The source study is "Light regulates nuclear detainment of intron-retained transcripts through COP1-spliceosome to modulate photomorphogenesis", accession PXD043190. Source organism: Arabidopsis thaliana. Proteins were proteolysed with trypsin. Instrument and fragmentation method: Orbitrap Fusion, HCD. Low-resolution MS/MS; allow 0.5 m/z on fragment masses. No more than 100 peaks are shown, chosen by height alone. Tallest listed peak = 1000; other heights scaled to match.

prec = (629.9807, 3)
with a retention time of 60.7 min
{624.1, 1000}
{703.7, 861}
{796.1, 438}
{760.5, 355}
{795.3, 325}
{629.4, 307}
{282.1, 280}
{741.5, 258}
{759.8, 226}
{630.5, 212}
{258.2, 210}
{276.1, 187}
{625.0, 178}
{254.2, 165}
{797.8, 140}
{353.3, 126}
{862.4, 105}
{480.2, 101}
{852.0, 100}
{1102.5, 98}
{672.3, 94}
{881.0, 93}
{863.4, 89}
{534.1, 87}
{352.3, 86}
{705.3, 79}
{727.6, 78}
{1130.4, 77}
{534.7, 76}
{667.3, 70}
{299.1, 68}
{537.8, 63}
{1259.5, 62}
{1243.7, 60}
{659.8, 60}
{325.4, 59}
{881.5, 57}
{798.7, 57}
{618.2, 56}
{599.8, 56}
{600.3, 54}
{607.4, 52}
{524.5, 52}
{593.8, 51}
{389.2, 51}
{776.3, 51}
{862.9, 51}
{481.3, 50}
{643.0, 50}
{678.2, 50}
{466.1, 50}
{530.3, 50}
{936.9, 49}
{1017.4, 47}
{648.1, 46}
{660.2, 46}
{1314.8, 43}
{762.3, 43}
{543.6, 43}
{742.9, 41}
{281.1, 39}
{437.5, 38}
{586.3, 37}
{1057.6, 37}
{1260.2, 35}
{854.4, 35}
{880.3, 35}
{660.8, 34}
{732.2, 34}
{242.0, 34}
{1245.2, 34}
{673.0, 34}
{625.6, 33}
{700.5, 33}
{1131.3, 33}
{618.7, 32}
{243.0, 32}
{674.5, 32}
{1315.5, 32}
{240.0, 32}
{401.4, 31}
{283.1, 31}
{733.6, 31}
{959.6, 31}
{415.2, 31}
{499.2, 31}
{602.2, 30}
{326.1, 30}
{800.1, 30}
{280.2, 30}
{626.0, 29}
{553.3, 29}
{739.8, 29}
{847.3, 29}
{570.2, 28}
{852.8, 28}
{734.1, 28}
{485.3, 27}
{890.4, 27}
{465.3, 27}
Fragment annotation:
y2-H2O+ 258.2
y2+ 276.1
b3-NH3+ 282.1
b3+ 299.1
b4-H2O+ 352.3
y3+ 389.2
y7++ 480.2
b10-H2O++ 534.1
y8++ 537.8
b6+ 570.2
prec-H2O+++ 624.1
y5+ 672.3
y11++ 703.7
b13-H2O++ 741.5
y12++ 759.8
y13++ 795.3
b14-H2O++ 797.8
y14++ 852.0
b15-H2O++ 862.4
y7+ 959.6
Proposed sequence: QGIALSDEDRMPWLEK
Match confidence: 99%
Chemical formula: C82H130N22O27S | Calculated monoisotopic mass: 1886.9196 Da | Intensity explained: 46% | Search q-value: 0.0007 | Precursor neutral mass: 1886.920 Da | Order not fixed by the main ion series: Q1-G2, D7-E8, R10-M11, P12-W13, E15-K16